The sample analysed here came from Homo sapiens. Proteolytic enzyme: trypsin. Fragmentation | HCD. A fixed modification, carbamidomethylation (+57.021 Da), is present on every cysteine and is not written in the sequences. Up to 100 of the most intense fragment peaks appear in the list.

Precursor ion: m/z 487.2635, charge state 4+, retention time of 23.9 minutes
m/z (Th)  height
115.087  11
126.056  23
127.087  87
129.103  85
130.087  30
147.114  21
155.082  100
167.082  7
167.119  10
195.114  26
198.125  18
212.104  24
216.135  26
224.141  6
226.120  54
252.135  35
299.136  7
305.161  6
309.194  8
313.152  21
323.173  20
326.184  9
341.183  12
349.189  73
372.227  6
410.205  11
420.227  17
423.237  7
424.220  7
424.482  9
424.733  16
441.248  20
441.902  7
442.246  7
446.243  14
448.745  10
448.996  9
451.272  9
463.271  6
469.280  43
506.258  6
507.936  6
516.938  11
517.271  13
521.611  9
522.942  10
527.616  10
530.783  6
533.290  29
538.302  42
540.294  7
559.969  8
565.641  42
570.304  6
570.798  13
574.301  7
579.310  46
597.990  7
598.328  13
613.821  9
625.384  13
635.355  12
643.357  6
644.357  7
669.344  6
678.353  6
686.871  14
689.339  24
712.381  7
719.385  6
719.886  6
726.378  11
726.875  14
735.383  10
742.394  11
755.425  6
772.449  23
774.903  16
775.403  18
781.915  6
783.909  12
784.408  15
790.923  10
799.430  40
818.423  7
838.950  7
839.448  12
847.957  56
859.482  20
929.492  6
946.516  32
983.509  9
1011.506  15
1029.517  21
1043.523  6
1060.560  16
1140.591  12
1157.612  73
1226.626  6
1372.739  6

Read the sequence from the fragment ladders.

The precursor has m/z 487.2635 and charge 4+, which gives a neutral mass of 1945.025 Da.

y series, read from the C-terminus, starting from water plus a proton (19.018):
y1 147.114: +128.096 = K
y3 372.227: +225.113 = a gap that fits P + Q (order open)
y4 469.280: +97.053 = P
y5 625.384: +156.104 = R
y6 772.449: +147.065 = F
y7 859.482: +87.033 = S
y8 946.516: +87.034 = S
y9 1060.560: +114.044 = N
y10 1157.612: +97.052 = P
y12 1372.739: +215.127 = a gap that fits K + S (order open)
From the last y ion to the intact peptide (MH+): 573.29 = a gap of unknown composition

b series, N-terminal end first, starting from the mass of a proton (1.007):
b2 155.082: +154.075 = a gap that fits G + P (order open)
b3 252.135: +97.053 = P
b4 349.189: +97.054 = P
b5 446.243: +97.054 = P
b6 574.301: +128.058 = Q

Together the steps give [154.075]PPPQ[215.127]PNSSFRP[225.113]K, with each open stretch written as its mass.

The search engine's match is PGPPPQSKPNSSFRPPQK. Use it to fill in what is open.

PG accounts for the 154.075 gap (calc. 154.074).
SK accounts for the 215.127 gap (calc. 215.127).
PQ accounts for the 225.113 gap (calc. 225.111).
Its calculated mass is 1945.017 Da, and the precursor gives 1945.025.

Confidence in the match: 99%
Assigned peaks: 127.087 is a2 | 129.103 is y1-H2O | 130.087 is y1-NH3 | 147.114 is y1 | 155.082 is b2 | 167.119 is internal PP-CO | 195.114 is internal PP | 198.125 is internal PQ-CO | 212.104 is internal PN | 216.135 is internal SK | 224.141 is a3 | 226.120 is internal PQ | 252.135 is b3 | 299.136 is internal PNS | 313.152 is internal PQS | 323.173 is internal PPQ | 349.189 is b4 | 372.227 is y3 | 410.205 is internal PPQS | 420.227 is internal PPPQ | 424.482 is y15++++ | 424.733 is y15++++ isotope | 441.248 is internal PQSK | 446.243 is b5 | 448.745 is y16++++ | 448.996 is y16++++ isotope | 451.272 is y4-H2O | 469.280 is y4 | 530.783 is y9++ | 533.290 is y14+++ | 538.302 is internal PPQSK | 565.641 is y15+++ | 570.304 is y10-H2O++ | 570.798 is y10-NH3++ | 574.301 is b6 | 579.310 is y10++ | 597.990 is y16+++ | 598.328 is y16+++ isotope | 625.384 is y5 | 635.355 is internal PPPQSK | 643.357 is y11++ | 686.871 is y12++ | 689.339 is internal PNSSFR | 742.394 is y13-NH3++ | 755.425 is y6-NH3 | 772.449 is y6 | 790.923 is y14-NH3++ | 799.430 is y14++ | 838.950 is y15-H2O++ | 839.448 is y15-NH3++ | 847.957 is y15++ | 859.482 is y7 | 929.492 is y8-NH3 | 946.516 is y8 | 1043.523 is y9-NH3 | 1060.560 is y9 | 1140.591 is y10-NH3 | 1157.612 is y10 | 1372.739 is y12